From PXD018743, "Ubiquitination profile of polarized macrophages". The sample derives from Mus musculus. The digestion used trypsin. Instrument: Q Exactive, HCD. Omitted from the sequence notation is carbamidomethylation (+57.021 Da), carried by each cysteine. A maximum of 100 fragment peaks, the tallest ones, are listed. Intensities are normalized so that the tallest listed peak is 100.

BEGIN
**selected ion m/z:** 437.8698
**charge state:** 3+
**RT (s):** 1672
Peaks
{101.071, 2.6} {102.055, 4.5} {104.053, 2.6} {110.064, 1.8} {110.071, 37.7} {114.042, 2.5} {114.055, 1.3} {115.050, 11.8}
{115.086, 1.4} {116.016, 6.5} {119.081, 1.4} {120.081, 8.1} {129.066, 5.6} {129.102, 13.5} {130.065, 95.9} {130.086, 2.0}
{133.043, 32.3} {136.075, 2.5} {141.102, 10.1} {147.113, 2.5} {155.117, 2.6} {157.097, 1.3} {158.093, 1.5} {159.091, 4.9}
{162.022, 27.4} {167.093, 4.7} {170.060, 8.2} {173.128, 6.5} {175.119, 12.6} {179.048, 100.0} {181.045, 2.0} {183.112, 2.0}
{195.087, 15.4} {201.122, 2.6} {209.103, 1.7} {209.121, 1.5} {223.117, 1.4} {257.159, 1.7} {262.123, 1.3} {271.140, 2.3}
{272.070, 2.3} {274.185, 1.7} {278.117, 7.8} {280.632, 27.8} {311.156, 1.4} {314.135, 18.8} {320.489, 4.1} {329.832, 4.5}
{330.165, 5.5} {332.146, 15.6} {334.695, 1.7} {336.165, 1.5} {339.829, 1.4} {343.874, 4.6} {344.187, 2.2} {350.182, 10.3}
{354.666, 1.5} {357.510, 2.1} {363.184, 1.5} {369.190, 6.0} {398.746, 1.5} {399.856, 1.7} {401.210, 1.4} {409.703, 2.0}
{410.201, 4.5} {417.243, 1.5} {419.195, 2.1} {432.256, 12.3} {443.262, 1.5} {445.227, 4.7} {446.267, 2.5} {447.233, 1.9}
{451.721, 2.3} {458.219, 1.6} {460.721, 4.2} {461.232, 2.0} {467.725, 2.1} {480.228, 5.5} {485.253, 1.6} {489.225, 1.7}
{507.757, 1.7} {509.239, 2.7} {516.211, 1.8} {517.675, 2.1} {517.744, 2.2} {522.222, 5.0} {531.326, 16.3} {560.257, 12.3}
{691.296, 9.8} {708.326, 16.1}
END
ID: HGHLDMK[+114.0429]TVC
Conf.: 0.99
Mods: a diglycine remnant of ubiquitin on K7
Formula: C53H86N18O17S2
Theoretical neutral mass: 1310.5860 Da
Explained intensity: 43%
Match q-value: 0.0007
Taxon: Mus musculus
Peptide ends: one end was not made by the enzyme
Peak assignments:
104.053,imm M
110.071,imm H
133.043,imm C(cam)
167.093,a2
179.048,y1
195.087,b2
223.117,b4(2+)
278.117,y2
280.632,b5(2+)
311.156,y4(2+)
314.135,b3-H2O
332.146,b3
443.262,K[+114.0429]TV internal
445.227,b4
458.219,b7-H2O(2+)
517.744,b8(2+)
560.257,b5
691.296,b6